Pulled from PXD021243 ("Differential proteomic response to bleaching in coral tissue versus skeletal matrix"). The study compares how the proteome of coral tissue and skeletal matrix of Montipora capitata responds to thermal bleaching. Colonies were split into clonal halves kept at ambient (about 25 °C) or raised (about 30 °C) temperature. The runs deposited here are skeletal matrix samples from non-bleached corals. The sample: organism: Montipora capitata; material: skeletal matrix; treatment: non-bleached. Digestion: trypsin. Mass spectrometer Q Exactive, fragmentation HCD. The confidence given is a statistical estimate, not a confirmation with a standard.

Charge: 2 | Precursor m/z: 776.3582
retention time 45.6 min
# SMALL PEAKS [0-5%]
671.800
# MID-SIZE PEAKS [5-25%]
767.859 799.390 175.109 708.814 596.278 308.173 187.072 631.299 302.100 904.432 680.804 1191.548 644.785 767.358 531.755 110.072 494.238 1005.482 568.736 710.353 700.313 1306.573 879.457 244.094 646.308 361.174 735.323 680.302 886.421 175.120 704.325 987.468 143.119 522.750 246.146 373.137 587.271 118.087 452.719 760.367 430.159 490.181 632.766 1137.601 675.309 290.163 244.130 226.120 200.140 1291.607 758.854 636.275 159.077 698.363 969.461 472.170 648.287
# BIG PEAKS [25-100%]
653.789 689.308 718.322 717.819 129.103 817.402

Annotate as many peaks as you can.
[(110.072, "imm(H)"), (118.087, "y_1"), (143.119, "a_2"), (159.077, "internal TG"), (175.109, "y_2"), (187.072, "internal GE"), (244.094, "internal DAG"), (246.146, "y_3"), (290.163, "b_3-H2O"), (302.100, "internal GED"), (308.173, "b_3"), (361.174, "y_4"), (373.137, "internal GEDA"), (452.719, "b_9++"), (494.238, "b_5"), (522.750, "b_11-H2O++"), (531.755, "b_11++"), (587.271, "b_12-H2O++"), (596.278, "b_12++"), (631.299, "b_6"), (644.785, "b_13-H2O++"), (648.287, "y_7"), (653.789, "b_13++"), (680.302, "b_14-H2O++"), (680.804, "b_14-H2O++ 13C"), (689.308, "b_14++"), (700.313, "b_7-H2O"), (708.814, "b_15-H2O++"), (717.819, "b_15++"), (718.322, "b_15++ 13C"), (735.323, "y_8"), (767.358, "precursor-H2O++"), (767.859, "precursor-H2O++ 13C"), (799.390, "b_8-H2O"), (817.402, "b_8"), (886.421, "b_9-H2O"), (904.432, "b_9"), (987.468, "b_10-H2O"), (1005.482, "b_10"), (1191.548, "b_12"), (1306.573, "b_13")]

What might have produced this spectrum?
1. GIHGEHSVSTGEDAGV 99%